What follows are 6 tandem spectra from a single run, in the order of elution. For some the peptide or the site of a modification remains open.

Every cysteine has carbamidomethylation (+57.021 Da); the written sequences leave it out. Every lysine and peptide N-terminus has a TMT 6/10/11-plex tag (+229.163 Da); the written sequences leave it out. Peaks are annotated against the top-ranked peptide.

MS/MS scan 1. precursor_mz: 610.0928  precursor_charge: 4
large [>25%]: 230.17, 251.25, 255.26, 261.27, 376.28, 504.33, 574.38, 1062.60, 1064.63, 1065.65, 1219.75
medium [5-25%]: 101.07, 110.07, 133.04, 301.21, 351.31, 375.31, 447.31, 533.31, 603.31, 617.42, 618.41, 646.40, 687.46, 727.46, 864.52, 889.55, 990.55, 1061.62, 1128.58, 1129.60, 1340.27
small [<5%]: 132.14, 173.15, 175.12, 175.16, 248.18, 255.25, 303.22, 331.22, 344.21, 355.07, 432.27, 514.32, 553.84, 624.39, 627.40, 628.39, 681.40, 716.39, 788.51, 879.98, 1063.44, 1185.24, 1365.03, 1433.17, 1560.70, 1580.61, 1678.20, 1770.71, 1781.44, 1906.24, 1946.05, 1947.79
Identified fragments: 101.07 is imm(Q), 110.07 is imm(H), 133.04 is imm(C(cam)), 230.17 is intact tag, 376.28 is y1, 447.31 is y2, 504.33 is y3, 617.42 is y4, 628.39 is b3, 681.40 is b10²⁺, 727.46 is b4, 864.52 is b5
Best hit: REIVHLQAGQCGNQIGAK
Posterior probability: 0.45
Other contenders: REIVHIQAGQCGNQIGAK (0.45)
The sequence fits with Ile and with Leu.
Neutral mass: 2436.342 Da

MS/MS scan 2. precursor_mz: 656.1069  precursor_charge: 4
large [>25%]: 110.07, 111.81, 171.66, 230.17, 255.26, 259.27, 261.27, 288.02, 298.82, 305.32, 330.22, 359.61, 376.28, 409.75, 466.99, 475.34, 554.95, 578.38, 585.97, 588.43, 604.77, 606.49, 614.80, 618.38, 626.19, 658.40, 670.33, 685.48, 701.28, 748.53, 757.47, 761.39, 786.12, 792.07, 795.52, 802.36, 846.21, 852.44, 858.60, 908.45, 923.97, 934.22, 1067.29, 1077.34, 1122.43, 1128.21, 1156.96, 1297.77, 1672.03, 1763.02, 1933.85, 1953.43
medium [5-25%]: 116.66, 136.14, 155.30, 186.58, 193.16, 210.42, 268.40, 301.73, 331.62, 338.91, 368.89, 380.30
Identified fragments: 230.17 is intact tag, 376.28 is y1, 475.34 is y2, 588.43 is y3, 658.40 is b4, 685.48 is y4, 757.47 is b5, 923.97 is y15-H2O²⁺
Best hit: DLTVVSNASCTTNCLAPLVK
Posterior probability: 0.90
Molecular formula: C106[13C]8H195N27[15N]2O36S2 | Theoretical neutral mass: 2620.3970 Da | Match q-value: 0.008 | Neutral mass: 2620.398 Da | Residues whose order the peaks leave open: D1-V4, S6-A16

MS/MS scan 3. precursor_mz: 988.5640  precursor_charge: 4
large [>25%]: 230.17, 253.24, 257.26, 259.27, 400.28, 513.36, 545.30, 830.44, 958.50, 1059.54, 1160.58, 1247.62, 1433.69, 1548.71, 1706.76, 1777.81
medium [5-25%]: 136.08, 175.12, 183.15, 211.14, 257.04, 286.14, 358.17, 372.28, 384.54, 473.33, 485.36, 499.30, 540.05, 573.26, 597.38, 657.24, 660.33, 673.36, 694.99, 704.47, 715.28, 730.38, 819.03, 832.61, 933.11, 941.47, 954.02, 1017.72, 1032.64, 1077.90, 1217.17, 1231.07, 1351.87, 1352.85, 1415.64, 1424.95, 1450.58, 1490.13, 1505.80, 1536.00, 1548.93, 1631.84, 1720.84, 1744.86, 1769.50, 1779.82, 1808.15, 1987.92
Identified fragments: 175.12 is y1, 183.15 is IP-CO internal, 211.14 is IP internal, 230.17 is intact tag, 286.14 is GLD internal, 358.17 is y3-NH3, 372.28 is a2, 400.28 is b2, 485.36 is a3, 513.36 is b3, 545.30 is y5, 660.33 is y6, 830.44 is y8, 933.11 is b12²⁺, 941.47 is y9-NH3, 958.50 is y9, 1059.54 is y10, 1160.58 is y11, 1247.62 is y12, 1351.87 is b9, 1433.69 is y14, 1548.71 is y15, 1706.76 is y17, 1777.81 is y18
Best hit: GIIPGIKVDKGVVPLAGTDGESTTQGLDGLAER
Posterior probability: 0.99
Molecular formula: C165[13C]12H299N42[15N]3O55 | Theoretical neutral mass: 3950.2297 Da | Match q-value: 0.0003 | Neutral mass: 3950.227 Da | Residues whose order the peaks leave open: G1-I2, P4-D9, K10-V12, V13-L15, G17-T18, G20-E21, G26-L27, G29-E32

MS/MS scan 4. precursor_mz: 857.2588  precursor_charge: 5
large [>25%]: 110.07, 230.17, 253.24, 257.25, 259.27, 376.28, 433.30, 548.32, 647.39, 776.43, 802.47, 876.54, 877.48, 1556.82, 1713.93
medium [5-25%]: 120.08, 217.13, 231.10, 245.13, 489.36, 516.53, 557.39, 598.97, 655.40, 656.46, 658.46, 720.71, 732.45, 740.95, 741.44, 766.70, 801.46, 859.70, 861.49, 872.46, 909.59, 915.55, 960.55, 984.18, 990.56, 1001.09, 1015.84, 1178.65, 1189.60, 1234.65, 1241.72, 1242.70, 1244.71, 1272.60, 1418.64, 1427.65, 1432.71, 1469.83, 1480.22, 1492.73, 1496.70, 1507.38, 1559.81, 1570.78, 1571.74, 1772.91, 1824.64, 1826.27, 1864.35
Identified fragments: 110.07 is imm(H), 120.08 is imm(F), 230.17 is intact tag, 376.28 is y1, 433.30 is y2, 548.32 is y3, 557.39 is b3, 647.39 is y4, 656.46 is b4, 776.43 is y5, 876.54 is b6, 877.48 is y6, 990.56 is y7, 1241.72 is b9
Best hit: TLLVYGHLDVQPAHKDDGWDTEPFVLTEVDGK
Posterior probability: 0.90
Molecular formula: C187[13C]12H304N43[15N]3O58 | Theoretical neutral mass: 4281.2566 Da | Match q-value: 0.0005 | Neutral mass: 4281.258 Da | Residues whose order the peaks leave open: T1-L3, Y5-G6, H7-D9, V10-V25

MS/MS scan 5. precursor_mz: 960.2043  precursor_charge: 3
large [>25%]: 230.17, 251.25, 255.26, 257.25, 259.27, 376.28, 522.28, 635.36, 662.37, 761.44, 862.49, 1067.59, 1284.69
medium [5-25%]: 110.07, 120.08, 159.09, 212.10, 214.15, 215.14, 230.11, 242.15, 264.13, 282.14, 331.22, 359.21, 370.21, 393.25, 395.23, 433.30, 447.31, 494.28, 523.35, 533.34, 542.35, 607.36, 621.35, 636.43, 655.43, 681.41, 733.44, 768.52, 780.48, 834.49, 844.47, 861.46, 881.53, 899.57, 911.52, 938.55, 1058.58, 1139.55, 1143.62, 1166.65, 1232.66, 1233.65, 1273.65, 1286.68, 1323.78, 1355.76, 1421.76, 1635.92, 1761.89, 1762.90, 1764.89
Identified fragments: 120.08 is imm(F), 230.17 is intact tag, 264.13 is PPS-H2O internal, 282.14 is PPS internal, 376.28 is y1, 395.23 is VTPP internal, 523.35 is y2, 636.43 is y3, 662.37 is b4, 733.44 is a5, 761.44 is b5, 834.49 is a6, 844.47 is b6-H2O, 862.49 is b6, 881.53 is y6, 938.55 is y7, 1067.59 is y8, 1143.62 is b9, 1166.65 is y9, 1355.76 is b11
Best hit: GFVEVTPPSLVQTQVEGGSTLFK
Posterior probability: 0.99
Molecular formula: C126[13C]8H214N28[15N]2O39 | Theoretical neutral mass: 2877.5894 Da | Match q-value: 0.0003 | Neutral mass: 2877.591 Da | Residues whose order the peaks leave open: G1-E4, P7-S9, L10-V11, Q12-Q14, G18-T20

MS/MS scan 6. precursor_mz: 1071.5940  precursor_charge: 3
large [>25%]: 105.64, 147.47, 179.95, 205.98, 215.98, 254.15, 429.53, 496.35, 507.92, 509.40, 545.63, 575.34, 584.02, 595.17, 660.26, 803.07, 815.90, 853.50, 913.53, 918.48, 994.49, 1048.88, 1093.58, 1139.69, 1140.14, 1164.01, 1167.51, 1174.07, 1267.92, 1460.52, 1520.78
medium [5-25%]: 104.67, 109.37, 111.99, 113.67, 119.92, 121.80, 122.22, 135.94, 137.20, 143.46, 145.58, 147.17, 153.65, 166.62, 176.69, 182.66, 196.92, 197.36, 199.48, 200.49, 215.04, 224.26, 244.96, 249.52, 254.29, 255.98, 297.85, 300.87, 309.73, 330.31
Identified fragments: 913.53 is b7, 994.49 is y6, 1093.58 is y7, 1139.69 is b9
Best hit: ASLQIGNILPVGVMPEGTIVCSLEEK
Posterior probability: 0.60
Neutral mass: 3211.760 Da

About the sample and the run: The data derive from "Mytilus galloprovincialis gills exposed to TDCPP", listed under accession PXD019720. Derived from Mytilus galloprovincialis. Conditions of this sample: run type: fraction series; material: gills; mixed conditions: control, solvent control (acetone) and TDCPP 10 µg/L at 7 and 28 days; extract: high pH reversed-phase peptide fraction; fraction: fraction 6. Cleavage enzyme: trypsin. Measured on LTQ Orbitrap Elite.